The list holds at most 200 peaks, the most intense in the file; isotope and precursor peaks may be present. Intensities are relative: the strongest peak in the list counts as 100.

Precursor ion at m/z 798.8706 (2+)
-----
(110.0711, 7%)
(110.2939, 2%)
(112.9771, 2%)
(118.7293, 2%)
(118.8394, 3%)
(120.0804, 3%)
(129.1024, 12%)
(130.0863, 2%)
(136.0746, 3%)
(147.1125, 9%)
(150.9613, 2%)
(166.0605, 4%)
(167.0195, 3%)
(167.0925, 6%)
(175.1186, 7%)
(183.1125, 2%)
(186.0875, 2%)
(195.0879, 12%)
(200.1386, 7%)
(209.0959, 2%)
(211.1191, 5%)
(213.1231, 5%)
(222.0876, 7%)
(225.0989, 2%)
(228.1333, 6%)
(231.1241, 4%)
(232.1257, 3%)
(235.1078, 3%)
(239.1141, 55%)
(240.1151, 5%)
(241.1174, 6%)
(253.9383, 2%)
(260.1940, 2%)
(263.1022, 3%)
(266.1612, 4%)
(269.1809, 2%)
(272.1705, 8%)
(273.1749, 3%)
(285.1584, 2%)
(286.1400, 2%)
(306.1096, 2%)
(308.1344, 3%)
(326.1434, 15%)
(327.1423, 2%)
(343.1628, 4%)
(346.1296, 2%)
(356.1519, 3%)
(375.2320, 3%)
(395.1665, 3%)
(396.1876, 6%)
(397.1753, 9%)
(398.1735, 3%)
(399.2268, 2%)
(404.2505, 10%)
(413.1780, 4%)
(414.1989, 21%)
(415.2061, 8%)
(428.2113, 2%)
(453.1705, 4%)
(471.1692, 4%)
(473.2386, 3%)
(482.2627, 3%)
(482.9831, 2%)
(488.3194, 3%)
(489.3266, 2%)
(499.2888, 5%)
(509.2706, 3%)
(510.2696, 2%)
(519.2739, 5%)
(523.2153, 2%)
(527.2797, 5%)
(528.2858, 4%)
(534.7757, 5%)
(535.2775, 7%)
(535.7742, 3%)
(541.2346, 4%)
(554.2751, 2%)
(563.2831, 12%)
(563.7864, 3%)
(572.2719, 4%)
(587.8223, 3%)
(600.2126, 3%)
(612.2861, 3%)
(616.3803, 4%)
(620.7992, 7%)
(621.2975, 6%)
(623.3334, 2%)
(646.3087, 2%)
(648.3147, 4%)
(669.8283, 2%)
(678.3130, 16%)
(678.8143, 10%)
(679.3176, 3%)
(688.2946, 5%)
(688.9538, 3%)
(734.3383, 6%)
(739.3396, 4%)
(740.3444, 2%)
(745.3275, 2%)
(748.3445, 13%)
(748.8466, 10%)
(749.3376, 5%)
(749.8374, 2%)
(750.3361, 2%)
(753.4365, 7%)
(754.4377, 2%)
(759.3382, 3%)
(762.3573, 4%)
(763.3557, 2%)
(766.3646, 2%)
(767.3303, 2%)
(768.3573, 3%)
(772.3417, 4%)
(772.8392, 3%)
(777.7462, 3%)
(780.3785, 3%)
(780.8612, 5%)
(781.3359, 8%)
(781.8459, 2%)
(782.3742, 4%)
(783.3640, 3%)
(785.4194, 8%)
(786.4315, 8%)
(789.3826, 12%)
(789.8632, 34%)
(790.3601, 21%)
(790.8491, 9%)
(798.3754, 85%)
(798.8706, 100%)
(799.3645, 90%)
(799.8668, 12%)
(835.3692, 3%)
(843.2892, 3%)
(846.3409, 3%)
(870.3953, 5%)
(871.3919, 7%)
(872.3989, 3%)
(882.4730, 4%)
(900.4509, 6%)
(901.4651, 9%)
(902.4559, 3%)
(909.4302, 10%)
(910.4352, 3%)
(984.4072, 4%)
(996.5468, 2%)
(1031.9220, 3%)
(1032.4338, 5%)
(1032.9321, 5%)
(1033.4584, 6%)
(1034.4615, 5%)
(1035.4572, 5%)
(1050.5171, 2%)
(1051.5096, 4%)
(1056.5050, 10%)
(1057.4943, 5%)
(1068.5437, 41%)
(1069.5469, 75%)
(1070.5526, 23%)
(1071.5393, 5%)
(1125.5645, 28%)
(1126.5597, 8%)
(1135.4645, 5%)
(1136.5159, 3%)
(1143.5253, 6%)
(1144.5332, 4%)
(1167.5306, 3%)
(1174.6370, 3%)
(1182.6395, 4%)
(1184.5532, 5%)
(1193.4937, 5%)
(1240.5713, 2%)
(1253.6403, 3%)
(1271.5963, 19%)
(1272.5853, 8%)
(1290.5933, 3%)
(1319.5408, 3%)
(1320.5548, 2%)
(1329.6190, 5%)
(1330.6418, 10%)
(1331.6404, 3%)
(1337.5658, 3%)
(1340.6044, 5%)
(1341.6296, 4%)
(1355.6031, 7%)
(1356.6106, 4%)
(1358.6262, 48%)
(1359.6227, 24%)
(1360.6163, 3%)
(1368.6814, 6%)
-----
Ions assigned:
ion	m/z
immonium H	110.0711
immonium F	120.0804
y1-H2O	129.1024
y1-NH3	130.0863
y1	147.1125
a2	211.1191
b2	239.1141
b2 M+1	240.1151
y2	260.1940
b3-H2O	308.1344
b3	326.1434
b4-H2O	395.1665
y4	404.2505
b4	413.1780
y5	519.2739
b5-H2O	523.2153
b5	541.2346
y6	648.3147
b6	688.2946
y13-H2O++	739.3396
y7-NH3	745.3275
y13++	748.3445
y13++ M+1	748.8466
y7	762.3573
y7 M+1	763.3557
precursor-H2O++	789.8632
precursor-H2O++ M+1	790.3601
precursor++	798.8706
b7	835.3692
y8	909.4302
y8 M+1	910.4352
y9	1056.5050
y10-NH3	1167.5306
y10	1184.5532
b10	1193.4937
y11	1271.5963
b12-H2O	1319.5408
b12-H2O M+1	1320.5548
y12-H2O	1340.6044
y12	1358.6262
y12 M+1	1359.6227
y12 M+2	1360.6163
Proposed sequence: THSSQFFNEDGSLK (99%)
Modifications: none | Formula: C69H101N19O25 | Calculated monoisotopic mass: 1595.7216 Da | Mass error: +3.2 ppm | Intensity explained: 33% | Backbone bonds with an ion: 12 of 13 | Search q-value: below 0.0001 | Residues the ladder does not order: G11-S12

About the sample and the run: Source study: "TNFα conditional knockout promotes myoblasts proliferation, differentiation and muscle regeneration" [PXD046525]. Species sampled: Mus musculus. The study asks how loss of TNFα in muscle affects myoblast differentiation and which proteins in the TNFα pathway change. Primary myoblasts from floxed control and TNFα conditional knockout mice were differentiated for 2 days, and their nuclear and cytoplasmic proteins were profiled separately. Sample conditions: material: primary myoblasts; genotype: floxed control (Tnf flox); time: 2 days differentiation; extract: nuclear protein fraction. Proteins were subjected to digestion with trypsin. Run on Orbitrap Exploris 480, fragmented with HCD.